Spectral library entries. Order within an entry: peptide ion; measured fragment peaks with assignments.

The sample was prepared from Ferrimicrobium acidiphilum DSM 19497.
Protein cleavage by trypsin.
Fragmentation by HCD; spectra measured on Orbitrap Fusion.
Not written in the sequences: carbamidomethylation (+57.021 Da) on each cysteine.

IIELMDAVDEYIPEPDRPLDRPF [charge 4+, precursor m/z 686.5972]
- 173.134=165
- 173.386=2559
- 173.405=1906
- 179.804=180
- 199.179=421 = a2
- 227.174=215 = b2
- 285.625=193
- 356.218=352 = b3
- 399.165=227
- 419.244=371 = y3
- 443.247=214
- 446.898=784 = y11+++
- 450.754=308 = y7++
- 474.547=231
- 538.776=275
- 541.297=234
- 556.793=1234 = y9++
- 596.817=290
- 621.310=336 = y10++
- 669.843=10000 = y11++
- 673.323=399
- 715.364=247 = b6
- 726.383=1444 = y12++
- 772.386=254
- 786.417=539 = b7
- 807.916=1315 = y13++
- 872.429=634 = y14++
- 872.942=435
- 885.473=356 = b8
- 920.447=296
- 929.951=1793 = y15++
- 1000.506=449 = b9
- 1001.487=267
- 1066.457=298
- 1073.020=284
- 1129.542=625 = b10
- 1292.613=391 = b11
Match confidence: near certain